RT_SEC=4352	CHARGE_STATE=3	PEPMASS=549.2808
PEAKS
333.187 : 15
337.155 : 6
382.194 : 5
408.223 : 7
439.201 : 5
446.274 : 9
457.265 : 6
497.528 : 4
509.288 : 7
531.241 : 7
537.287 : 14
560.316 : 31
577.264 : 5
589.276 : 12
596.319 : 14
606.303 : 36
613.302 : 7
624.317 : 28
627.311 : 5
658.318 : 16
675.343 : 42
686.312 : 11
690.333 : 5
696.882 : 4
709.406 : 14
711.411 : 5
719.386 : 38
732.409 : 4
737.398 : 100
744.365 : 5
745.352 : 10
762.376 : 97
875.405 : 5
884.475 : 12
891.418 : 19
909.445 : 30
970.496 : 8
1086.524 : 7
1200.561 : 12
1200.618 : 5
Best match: KGGFFSIFSDNITGR, probability 0.65 / KGGFFSLFSDNITGR, probability 0.35
Mass alone cannot separate the I and L versions.
Measured neutral mass: 1644.821 Da
Assignments (first sequence):
- 333.187: y3
- 439.201: internal GFFS
- 446.274: y4
- 509.288: a5
- 537.287: b5
- 560.316: y5
- 596.319: a6
- 606.303: b6-H2O
- 624.317: b6
- 658.318: y6-NH3
- 675.343: y6
- 709.406: a7
- 719.386: b7-H2O
- 737.398: b7
- 744.365: y7-H2O
- 745.352: y7-NH3
- 762.376: y7
- 884.475: b8
- 909.445: y8
- 1086.524: b10
- 1200.561: b11

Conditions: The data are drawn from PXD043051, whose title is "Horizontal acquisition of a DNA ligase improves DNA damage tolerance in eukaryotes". Material from Adineta vaga was analysed. Experimental condition: material: whole animal soluble protein extract. Protease for the digest: trypsin. Source instrument: timsTOF Pro.